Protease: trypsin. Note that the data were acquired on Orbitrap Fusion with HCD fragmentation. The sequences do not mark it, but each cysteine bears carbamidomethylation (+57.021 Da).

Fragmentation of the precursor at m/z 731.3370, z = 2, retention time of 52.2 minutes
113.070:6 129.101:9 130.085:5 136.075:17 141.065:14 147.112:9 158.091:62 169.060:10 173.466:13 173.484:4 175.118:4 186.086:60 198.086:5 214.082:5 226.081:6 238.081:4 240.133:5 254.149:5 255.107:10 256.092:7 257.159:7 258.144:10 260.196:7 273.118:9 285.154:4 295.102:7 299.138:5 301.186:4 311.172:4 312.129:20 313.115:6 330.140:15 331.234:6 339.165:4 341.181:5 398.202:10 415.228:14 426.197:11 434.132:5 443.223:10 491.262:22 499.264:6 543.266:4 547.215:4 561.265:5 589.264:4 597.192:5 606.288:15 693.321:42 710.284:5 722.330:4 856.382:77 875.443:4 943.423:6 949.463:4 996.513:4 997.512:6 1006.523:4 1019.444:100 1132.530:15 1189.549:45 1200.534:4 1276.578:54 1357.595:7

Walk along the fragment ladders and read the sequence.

For the precursor at m/z 731.3370 in charge state 2+, the neutral mass is 1460.659 Da.

y series, C-terminal end first, starting from the mass of water plus a proton (19.018):
y1 147.112: +128.094 = K
y2 260.196: +113.084 = L/I
y3 331.234: +71.038 = A
y4 491.262: +160.028 = C(+57.02)
y6 693.321: +202.059 = possibly A + M, or D + S
y8 1019.444: +326.123 = a gap consistent with Y + Y
y9 1132.530: +113.086 = L/I
y10 1189.549: +57.019 = G
y11 1276.578: +87.029 = S
Subtract the last y ion from the whole peptide (MH+): 185.09 = possibly A + N, or G + Q

Start at 1.007 (a proton) and follow the b series from the N-terminus:
b2 186.086: +185.079 = possibly A + N, or G + Q
b3 273.118: +87.032 = S
b4 330.140: +57.022 = G
b5 443.223: +113.083 = L/I
b6 606.288: +163.065 = Y
b8 856.382: +250.094 = possibly S + Y

Across the two ladders, b 606.288 to the complement of y 693.321: 163.06 = Y
Across the two ladders, b 856.382 to the complement of y 693.321: 87.03 = S
Across the two ladders, b 856.382 to the complement of y 491.262: 115.03 = D

These steps get as far as [185.079 Da]SGLYYSDCALK, leaving the gaps open. Read L as L or I.

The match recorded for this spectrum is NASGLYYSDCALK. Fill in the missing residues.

NA accounts for the 185.079 gap (calc. 185.080).
Its calculated mass is 1460.661 Da, and the precursor gives 1460.659.

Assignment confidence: near certain, 99%
Peaks accounted for:
y(1) 147.112
y(2) 260.196
y(3) 331.234
y(4) 491.262
y(6) 693.321
y(8) 1019.444
y(9) 1132.530
y(10) 1189.549
y(11) 1276.578
b(2) 186.086
b(3) 273.118
b(4) 330.140
b(5) 443.223
b(6) 606.288
b(8) 856.382
y(1)-H2O 129.101
y(1)-NH3 130.085
b(2)-NH3 169.060
b(3)-H2O 255.107
b(3)-NH3 256.092
b(4)-H2O 312.129
b(4)-NH3 313.115
b(5)-NH3 426.197
b(6)-NH3 589.264
a(2) 158.091
a(5) 415.228
precursor-H2O++ 722.330
internal SGL-H2O 240.133
internal SGL 258.144
internal SDCA 434.132
Imm-Y 136.075